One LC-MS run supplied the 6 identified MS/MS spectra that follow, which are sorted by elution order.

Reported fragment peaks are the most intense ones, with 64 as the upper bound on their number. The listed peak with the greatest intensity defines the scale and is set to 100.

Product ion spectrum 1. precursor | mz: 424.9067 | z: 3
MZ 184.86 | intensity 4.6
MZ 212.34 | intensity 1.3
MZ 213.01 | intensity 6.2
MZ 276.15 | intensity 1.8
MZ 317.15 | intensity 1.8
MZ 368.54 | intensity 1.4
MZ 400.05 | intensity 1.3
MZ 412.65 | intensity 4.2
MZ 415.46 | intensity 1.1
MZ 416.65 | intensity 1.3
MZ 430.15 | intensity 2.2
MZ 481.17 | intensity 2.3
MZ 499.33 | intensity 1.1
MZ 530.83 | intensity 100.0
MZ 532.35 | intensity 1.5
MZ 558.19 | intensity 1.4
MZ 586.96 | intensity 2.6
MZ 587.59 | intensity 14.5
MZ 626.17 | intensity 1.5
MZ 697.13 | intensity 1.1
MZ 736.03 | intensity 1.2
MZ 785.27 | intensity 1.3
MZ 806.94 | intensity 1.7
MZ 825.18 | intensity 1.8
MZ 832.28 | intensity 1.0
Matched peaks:
m/z 530.83: y9(2+)
m/z 587.59: y10(2+)
m/z 213.01: b2
m/z 184.86: a2
m/z 481.17: y8(2+)
Candidates:
1. VIVEVAKEEEK (firm)

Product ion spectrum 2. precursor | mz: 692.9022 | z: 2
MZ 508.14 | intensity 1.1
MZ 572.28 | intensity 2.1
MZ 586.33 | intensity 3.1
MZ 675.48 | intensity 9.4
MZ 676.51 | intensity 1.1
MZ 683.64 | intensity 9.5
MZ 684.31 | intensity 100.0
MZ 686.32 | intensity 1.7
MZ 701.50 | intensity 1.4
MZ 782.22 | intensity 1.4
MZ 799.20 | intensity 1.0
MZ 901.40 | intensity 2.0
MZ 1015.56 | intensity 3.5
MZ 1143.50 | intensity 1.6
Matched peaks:
m/z 683.64: p-H2O(2+)
m/z 1015.56: y9
m/z 586.33: y5
m/z 572.28: y10(2+)
Candidates:
1. QLKNAEDVAKLR (good)

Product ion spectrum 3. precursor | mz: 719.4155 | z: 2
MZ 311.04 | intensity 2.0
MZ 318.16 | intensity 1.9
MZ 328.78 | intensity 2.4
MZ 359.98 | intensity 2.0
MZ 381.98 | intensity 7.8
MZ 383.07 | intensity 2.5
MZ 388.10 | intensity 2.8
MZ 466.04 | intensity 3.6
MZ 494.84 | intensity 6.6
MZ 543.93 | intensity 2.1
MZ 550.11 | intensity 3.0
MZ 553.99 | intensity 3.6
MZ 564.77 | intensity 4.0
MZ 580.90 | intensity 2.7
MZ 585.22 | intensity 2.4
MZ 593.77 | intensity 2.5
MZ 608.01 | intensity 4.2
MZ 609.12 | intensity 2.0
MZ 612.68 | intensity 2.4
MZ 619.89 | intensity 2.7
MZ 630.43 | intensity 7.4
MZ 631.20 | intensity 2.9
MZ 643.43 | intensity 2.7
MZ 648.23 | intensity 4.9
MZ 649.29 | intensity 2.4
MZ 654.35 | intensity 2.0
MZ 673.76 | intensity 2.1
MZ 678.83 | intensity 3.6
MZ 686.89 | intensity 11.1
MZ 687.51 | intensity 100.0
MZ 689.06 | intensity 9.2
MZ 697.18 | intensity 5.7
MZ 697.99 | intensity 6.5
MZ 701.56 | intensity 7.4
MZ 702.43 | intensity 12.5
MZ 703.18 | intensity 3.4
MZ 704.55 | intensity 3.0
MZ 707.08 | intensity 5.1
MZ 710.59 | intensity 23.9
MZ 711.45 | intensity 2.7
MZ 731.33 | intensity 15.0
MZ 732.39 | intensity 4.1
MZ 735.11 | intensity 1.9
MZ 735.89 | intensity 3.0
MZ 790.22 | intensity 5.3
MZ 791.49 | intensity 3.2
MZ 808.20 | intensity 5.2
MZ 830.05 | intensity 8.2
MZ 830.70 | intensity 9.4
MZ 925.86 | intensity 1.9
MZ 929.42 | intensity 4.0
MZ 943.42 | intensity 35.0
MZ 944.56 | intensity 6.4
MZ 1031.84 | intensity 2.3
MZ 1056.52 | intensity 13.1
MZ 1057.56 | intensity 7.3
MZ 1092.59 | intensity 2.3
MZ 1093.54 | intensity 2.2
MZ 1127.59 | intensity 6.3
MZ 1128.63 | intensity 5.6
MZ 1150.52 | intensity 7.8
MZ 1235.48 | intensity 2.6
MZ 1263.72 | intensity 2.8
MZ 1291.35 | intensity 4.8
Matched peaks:
m/z 943.42: y9
m/z 710.59: p-H2O(2+)
m/z 731.33: y7
m/z 1056.52: y10
m/z 830.70: y8
m/z 689.06: b6-H2O
m/z 381.98: b3
m/z 1150.52: a11
m/z 1057.56: y10 iso1
m/z 944.56: y9 iso1
m/z 1127.59: y11
m/z 1128.63: y11 iso1
m/z 790.22: b7-H2O
m/z 808.20: b7
m/z 608.01: b5
m/z 732.39: y7 iso1
m/z 388.10: y3
m/z 383.07: b3 iso1
m/z 311.04: b2
m/z 609.12: b5 iso1
Candidates:
1. M[+15.9949]YAIIVTGGKQLK (firm)

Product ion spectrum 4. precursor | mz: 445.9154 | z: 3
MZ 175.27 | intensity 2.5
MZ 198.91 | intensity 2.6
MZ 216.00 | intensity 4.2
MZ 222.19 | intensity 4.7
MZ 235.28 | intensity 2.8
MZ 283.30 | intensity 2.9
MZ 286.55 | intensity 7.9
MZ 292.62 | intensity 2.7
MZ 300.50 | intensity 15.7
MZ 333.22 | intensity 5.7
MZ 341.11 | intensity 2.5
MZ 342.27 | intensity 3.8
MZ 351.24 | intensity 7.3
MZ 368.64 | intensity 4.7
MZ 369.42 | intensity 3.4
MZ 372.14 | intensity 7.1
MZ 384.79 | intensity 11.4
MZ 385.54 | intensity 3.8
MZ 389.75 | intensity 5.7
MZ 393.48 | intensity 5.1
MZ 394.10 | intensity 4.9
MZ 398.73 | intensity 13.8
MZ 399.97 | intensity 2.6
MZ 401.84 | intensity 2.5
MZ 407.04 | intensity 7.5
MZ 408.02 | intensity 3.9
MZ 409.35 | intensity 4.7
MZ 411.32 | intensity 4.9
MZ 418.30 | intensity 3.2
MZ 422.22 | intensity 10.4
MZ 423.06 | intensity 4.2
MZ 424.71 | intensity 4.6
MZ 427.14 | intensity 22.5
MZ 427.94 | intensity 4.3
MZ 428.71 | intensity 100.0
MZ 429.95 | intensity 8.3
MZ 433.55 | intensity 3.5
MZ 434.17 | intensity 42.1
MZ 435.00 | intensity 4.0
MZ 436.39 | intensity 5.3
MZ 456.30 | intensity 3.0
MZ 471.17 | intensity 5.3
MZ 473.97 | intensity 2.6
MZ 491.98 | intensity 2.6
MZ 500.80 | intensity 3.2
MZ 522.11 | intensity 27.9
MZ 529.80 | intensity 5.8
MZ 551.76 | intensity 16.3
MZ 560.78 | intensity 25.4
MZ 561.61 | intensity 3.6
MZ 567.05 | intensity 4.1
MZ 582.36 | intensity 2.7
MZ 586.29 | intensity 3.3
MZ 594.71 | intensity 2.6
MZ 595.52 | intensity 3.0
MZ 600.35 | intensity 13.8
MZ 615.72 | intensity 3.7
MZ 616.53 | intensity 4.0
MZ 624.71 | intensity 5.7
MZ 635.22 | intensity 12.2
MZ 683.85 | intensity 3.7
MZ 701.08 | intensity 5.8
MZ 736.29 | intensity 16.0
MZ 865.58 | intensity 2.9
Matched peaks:
m/z 522.11: y4
m/z 560.78: y9(2+)
m/z 551.76: y9-H2O(2+)
m/z 736.29: y6
m/z 300.50: b5(2+)
m/z 600.35: b5
m/z 398.73: b7-H2O(2+)
m/z 635.22: y5
m/z 407.04: y3
m/z 372.14: b3
m/z 701.08: b6
m/z 471.17: b4
m/z 216.00: b2
Candidates:
1. SQRVETLDFLK (firm)

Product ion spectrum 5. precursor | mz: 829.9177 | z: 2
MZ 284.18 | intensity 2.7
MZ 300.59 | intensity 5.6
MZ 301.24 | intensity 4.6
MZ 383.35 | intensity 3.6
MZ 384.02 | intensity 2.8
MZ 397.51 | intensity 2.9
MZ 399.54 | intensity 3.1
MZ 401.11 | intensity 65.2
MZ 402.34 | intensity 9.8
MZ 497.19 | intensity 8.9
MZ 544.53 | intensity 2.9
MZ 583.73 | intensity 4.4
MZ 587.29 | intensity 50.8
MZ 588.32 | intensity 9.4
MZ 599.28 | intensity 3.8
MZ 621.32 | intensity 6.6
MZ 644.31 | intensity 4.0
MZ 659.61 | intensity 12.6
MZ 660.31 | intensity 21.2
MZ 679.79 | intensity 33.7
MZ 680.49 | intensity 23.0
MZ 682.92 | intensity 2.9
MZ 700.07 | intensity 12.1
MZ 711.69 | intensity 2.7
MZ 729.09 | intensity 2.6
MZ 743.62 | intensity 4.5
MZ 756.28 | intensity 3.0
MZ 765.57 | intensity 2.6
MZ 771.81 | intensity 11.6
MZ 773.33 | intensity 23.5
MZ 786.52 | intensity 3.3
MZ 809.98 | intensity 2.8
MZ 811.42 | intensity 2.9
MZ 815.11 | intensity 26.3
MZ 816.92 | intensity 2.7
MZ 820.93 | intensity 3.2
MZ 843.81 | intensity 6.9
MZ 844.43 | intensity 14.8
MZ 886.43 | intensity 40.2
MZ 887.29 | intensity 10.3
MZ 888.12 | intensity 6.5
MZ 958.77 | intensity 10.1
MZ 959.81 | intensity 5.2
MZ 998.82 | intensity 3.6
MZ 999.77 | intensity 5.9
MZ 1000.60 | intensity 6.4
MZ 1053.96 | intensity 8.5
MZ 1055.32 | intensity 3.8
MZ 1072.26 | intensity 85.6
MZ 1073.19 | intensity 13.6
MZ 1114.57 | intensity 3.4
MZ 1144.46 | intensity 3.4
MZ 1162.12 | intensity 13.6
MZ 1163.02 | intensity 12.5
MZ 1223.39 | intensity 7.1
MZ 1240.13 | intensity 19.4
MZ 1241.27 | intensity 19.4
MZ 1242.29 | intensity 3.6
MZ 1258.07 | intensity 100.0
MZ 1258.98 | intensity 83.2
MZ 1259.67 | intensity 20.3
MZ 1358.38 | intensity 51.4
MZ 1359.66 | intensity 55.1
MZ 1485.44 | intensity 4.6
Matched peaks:
m/z 1072.26: b10
m/z 401.11: y3
m/z 1358.38: y11
m/z 587.29: y4
m/z 886.43: y7
m/z 679.79: y11(2+)
m/z 815.11: y6
m/z 773.33: b7
m/z 660.31: b6
m/z 844.43: b8
m/z 1073.19: b10 iso1
m/z 700.07: y5
m/z 887.29: y7 iso1
m/z 588.32: y4 iso1
m/z 497.19: b5
m/z 301.24: b3
m/z 1055.32: b10-NH3
m/z 1144.46: y9-H2O
m/z 820.93: p-H2O(2+)
m/z 756.28: b7-NH3
m/z 384.02: y3-NH3
m/z 284.18: b3-NH3
Candidates:
1. DGQPVYLADLWPER (firm)

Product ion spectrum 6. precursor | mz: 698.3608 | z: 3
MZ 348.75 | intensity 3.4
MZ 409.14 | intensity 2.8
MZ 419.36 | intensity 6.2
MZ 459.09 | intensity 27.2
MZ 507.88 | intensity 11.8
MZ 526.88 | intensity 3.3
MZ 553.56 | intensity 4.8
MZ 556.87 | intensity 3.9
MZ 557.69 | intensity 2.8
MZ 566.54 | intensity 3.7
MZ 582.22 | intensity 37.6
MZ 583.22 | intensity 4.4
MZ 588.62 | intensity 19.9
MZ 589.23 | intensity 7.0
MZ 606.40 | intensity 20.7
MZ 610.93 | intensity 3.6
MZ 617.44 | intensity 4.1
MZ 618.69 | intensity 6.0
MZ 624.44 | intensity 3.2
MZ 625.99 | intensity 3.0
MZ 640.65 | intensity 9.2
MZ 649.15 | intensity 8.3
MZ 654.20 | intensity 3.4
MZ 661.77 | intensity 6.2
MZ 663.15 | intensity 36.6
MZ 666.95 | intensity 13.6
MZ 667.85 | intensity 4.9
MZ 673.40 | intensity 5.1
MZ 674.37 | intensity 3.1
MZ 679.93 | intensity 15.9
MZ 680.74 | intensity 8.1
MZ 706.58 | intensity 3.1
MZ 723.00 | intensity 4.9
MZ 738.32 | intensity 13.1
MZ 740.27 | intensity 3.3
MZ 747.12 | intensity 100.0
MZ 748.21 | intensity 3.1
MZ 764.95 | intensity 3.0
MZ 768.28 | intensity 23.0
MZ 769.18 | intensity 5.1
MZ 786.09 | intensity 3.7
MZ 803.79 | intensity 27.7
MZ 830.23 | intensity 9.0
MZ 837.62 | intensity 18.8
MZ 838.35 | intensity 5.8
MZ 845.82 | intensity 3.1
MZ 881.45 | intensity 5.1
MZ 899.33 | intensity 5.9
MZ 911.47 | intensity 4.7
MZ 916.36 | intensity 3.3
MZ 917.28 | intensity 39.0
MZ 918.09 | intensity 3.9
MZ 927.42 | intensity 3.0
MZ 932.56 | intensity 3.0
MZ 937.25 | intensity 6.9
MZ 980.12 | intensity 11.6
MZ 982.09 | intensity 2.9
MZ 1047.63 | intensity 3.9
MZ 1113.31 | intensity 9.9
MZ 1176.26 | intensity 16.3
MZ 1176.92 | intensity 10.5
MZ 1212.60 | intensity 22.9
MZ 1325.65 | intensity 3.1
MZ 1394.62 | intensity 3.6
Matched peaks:
m/z 747.12: b15-H2O(2+)
m/z 917.28: b9
m/z 582.22: y4
m/z 803.79: y14(2+)
m/z 459.09: b9(2+) or a5
m/z 768.28: y6
m/z 1212.60: b12
m/z 588.62: y10(2+)
m/z 837.62: b16(2+)
m/z 507.88: b10(2+)
m/z 980.12: y8
m/z 1113.31: b11
m/z 899.33: b9-H2O
m/z 769.18: y6 iso1
m/z 881.45: y7
m/z 583.22: y4 iso1
m/z 918.09: b9 iso1
m/z 1394.62: b14-H2O
m/z 1325.65: b13
Candidates:
1. TADQAGM[+15.9949]IIPVVISVYEDR (good)

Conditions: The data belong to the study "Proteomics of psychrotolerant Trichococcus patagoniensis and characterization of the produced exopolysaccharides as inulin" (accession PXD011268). The sample was obtained from Trichococcus patagoniensis. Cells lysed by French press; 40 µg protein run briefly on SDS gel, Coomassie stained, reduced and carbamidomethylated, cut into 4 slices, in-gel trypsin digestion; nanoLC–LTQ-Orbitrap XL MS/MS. Sample conditions: strain: DSM 18806T; material: cells; treatment: growth at 30 °C; extract: French press lysate, in-gel tryptic digest; fraction: gel slice d. Cleaved with trypsin. Tandem mass spectra were obtained by CID. Fragment tolerance: 0.5 m/z.